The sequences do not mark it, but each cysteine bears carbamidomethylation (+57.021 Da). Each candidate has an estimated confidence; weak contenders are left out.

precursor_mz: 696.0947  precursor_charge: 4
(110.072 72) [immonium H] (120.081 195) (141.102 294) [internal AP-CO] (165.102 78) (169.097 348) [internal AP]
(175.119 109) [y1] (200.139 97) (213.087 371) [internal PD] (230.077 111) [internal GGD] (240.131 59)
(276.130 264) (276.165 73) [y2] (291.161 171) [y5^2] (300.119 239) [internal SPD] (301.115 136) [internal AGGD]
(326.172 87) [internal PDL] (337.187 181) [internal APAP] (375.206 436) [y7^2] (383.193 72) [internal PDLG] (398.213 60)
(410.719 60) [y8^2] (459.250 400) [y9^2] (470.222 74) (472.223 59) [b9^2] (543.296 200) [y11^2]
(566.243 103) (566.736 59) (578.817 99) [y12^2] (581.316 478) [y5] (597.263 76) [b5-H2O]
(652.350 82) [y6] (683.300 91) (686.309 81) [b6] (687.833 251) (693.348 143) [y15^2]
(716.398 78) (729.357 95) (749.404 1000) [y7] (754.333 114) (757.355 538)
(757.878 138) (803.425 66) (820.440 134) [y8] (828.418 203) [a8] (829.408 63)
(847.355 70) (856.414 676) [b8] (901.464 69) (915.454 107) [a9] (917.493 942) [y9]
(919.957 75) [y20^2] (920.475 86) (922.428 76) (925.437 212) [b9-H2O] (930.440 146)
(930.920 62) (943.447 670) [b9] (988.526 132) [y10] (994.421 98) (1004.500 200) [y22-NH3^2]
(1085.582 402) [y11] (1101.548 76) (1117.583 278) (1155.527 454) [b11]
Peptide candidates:
1. DEVRDAAVSPDLGAGGDAPAPAPAPAHTR 0.99
PTMs: none
Molecular formula: C117H185N37O42
Calculated mass: 2780.3478 Da
Precursor error: +0.7 ppm
Explained intensity: 74%
Cleavages seen: 15 of 28
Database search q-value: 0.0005
Protein: Diacylglycerol O-acyltransferase 1 (Dgat1, Q9Z2A7)
Residues: 32-60
Protein's organism: Mus musculus
Specificity: one end was not made by the enzyme
Order not shown by the fragments: D1-A6, A7-V8, P10-D11, L12-A14, G15-D17, P25-H27

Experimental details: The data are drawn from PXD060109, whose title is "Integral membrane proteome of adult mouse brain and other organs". Biological source: Mus musculus. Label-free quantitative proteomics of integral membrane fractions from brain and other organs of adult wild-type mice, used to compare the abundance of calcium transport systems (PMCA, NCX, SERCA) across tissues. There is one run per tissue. Sample details: genotype: wild type; material: intestine; extract: integral membrane fraction (carbonate-extracted); time: adult. Proteins were cut into peptides with trypsin.